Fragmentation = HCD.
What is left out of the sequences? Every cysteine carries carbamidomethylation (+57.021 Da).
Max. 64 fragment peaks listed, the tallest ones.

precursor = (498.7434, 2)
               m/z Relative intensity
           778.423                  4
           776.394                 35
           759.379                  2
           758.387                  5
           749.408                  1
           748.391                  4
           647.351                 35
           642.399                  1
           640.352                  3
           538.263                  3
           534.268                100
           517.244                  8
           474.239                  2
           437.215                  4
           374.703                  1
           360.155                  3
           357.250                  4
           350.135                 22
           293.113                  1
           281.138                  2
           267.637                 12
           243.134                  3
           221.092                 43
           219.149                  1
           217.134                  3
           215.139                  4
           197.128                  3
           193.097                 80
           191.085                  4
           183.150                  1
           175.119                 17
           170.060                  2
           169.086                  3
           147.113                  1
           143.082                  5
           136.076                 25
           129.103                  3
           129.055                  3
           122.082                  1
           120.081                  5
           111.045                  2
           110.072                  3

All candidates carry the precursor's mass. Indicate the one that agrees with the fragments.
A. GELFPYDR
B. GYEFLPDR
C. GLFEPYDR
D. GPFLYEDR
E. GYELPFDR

E, which is GYELPFDR. The b and y ion matches total 1 for A, 5 for B, 1 for C, 1 for D and 8 for E.

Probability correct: 99%
Peak annotations: 534.27 (y4), 193.10 (a2), 221.09 (b2), 776.39 (y6), 647.35 (y5), 136.08 (imm Y), 350.14 (b3), 175.12 (y1), 267.64 (y4(2+)), 517.24 (y4-NH3), 120.08 (imm F), 758.39 (y6-H2O), 215.14 (internal-EL-CO), 437.22 (y3), 360.16 (internal-PFD), 243.13 (internal-EL), 293.11 (internal-YE)